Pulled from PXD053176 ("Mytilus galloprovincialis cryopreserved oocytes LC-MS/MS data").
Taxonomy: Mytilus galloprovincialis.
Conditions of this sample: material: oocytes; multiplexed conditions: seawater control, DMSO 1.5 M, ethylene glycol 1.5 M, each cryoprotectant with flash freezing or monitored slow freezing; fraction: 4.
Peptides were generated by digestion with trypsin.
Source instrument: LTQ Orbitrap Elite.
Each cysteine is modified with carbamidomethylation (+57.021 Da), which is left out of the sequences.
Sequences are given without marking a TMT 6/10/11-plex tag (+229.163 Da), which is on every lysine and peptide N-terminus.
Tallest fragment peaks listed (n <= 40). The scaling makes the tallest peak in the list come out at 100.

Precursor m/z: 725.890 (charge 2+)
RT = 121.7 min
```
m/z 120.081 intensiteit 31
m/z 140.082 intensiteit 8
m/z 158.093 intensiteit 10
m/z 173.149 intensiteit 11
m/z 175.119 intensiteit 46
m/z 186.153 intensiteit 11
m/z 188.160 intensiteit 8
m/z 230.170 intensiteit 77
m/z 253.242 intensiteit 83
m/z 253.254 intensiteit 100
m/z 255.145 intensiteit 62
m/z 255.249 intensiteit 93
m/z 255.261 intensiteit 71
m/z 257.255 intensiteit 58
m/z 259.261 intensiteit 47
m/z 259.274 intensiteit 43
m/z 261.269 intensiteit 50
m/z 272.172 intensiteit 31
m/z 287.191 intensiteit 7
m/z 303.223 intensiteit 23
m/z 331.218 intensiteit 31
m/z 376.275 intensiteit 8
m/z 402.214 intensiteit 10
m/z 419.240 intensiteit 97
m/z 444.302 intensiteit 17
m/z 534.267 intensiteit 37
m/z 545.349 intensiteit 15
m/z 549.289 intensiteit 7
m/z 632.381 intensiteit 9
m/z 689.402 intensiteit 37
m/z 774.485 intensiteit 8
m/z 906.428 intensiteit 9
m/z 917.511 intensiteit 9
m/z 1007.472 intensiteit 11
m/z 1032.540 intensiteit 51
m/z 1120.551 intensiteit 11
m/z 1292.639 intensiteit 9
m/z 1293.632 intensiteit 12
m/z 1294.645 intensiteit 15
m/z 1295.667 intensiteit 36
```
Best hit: TLTSGLDDFPR (prob. 99%)
Mods: only the fixed ones; Chemical formula: C61[13C]4H104N15[15N]O21; Calculated mass: 1449.7666 Da; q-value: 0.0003; Precursor neutral mass: 1449.765 Da
Interpreted peaks: 120.081: immonium F; 158.093: y_1-NH3; 175.119: y_1; 230.170: tag ion; 255.145: y_2-NH3; 272.172: y_2; 303.223: a_1; 331.218: b_1; 402.214: y_3-NH3; 419.240: y_3; 444.302: b_2; 534.267: y_4; 545.349: b_3; 632.381: b_4; 689.402: b_5; 906.428: y_8; 917.511: b_7; 1007.472: y_9; 1032.540: b_8